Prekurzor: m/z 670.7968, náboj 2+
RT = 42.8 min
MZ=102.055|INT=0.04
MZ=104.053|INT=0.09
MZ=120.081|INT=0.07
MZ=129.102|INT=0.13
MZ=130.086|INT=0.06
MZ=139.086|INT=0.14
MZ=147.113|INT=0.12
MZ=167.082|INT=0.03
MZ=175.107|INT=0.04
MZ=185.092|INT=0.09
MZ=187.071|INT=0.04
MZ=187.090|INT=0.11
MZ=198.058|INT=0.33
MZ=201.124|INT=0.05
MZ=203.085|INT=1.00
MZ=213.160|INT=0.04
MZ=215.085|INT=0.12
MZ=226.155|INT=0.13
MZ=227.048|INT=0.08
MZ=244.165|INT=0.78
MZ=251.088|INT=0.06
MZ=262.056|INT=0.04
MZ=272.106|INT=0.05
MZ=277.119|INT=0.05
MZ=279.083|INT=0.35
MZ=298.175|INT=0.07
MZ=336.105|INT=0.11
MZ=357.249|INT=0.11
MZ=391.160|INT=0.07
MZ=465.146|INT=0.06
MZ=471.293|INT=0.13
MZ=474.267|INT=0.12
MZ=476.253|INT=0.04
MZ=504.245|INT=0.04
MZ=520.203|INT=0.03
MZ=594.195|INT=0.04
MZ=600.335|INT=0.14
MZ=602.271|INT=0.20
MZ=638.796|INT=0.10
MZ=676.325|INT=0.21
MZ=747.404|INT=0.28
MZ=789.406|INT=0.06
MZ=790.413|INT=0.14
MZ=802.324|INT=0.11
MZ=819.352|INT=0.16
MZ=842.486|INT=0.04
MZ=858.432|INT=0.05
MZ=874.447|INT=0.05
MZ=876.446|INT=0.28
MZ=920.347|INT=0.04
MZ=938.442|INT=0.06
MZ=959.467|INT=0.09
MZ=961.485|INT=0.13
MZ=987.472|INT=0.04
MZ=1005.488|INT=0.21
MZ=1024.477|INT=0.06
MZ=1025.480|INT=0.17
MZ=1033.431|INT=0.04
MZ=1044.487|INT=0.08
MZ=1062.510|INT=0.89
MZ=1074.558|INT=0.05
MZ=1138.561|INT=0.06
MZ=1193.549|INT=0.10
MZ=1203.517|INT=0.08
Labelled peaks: y1 at 147.113, y2 at 244.165, y3 at 357.249, y4 at 471.293, y5 at 600.335, y6 at 747.404, y7 at 876.446, y8 at 1005.488, y9 at 1062.510, y10 at 1193.549, b2 at 279.083, b3 at 336.105, b4 at 465.146, b5 at 594.195, y1-H2O at 129.102, y1-NH3 at 130.086, y2-H2O at 226.155, y7-H2O at 858.432, y8-H2O at 987.472, b2-CH4SO at 215.085, b3-CH4SO at 272.106, b8-CH4SO at 920.347, b9-CH4SO at 1033.431, a2 at 251.088, parent-CH4SO++ at 638.796, int. GE at 187.071, int. EF at 277.119, int. FEN at 391.160, int. FENL at 504.245, int. EFEN at 520.203, immonium E at 102.055, immonium M at 104.053, immonium F at 120.081
Suggested sequence: M(+15.99)MGEEFENLPK
Confidence: 90%
Close rivals: MM(+15.99)GEEFENLPK - 10%
The doubt is over which residue is modified.
Elemental formula: C57H89N13O20S2
Calculated monoisotopic mass: 1339.5788 Da
Protein: Cytochrome P450 (SMACR_07680, A0A8S8ZZI7)
Taxon: Sordaria macrospora
Measured neutral mass: 1339.579 Da
Order not shown by the fragments: none

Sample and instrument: Sample source (organism): Sordaria macrospora. Sample details: strain: R19027 (wild type); genotype: wild type; genome: PRJNA391581; material: mycelium; time: 7 days; medium: BMM liquid medium; method: trypsin digestion, pH 8. Protein cleavage by trypsin.